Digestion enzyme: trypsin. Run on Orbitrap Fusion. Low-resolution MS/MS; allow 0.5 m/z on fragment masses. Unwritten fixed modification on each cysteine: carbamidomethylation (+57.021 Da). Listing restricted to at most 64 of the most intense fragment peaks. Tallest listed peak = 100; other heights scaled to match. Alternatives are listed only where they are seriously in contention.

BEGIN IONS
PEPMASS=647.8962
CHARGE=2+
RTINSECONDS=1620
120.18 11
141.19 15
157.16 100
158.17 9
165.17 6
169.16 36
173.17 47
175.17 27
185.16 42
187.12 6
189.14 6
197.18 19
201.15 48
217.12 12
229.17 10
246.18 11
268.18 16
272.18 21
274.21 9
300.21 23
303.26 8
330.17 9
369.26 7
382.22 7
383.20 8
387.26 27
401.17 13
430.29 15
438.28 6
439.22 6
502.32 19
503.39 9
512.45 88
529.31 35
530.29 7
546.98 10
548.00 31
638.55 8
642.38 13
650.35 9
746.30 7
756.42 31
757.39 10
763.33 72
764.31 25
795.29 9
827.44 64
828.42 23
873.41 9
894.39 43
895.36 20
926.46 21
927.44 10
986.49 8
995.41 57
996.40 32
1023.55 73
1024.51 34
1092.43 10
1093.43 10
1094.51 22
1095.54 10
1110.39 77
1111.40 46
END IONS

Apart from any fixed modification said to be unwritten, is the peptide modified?
None to report.

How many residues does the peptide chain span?
Number of residues: 13.

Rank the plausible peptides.
SIAPVANIVAIAR
Chance of being right: 99%

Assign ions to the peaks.
512.45 is y10^2; 1023.55 is y10; 827.44 is y8; 201.15 is b2; 173.17 is a2; 529.31 is y5; 1024.51 is y10 isotope; 756.42 is y7; 548.00 is y11^2; 175.17 is y1; 828.42 is y8 isotope; 1094.51 is y11; 926.46 is y9; 272.18 is b3; 430.29 is y4; 642.38 is y6; 246.18 is y2; 757.39 is y7 isotope; 1095.54 is y11 isotope; 927.44 is y9 isotope; 530.29 is y5 isotope; 369.26 is b4

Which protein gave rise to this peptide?
RE36502p (CG12877, Q5BIE2, Drosophila melanogaster), residues 513 to 525; number of other genes with the same peptide: 1.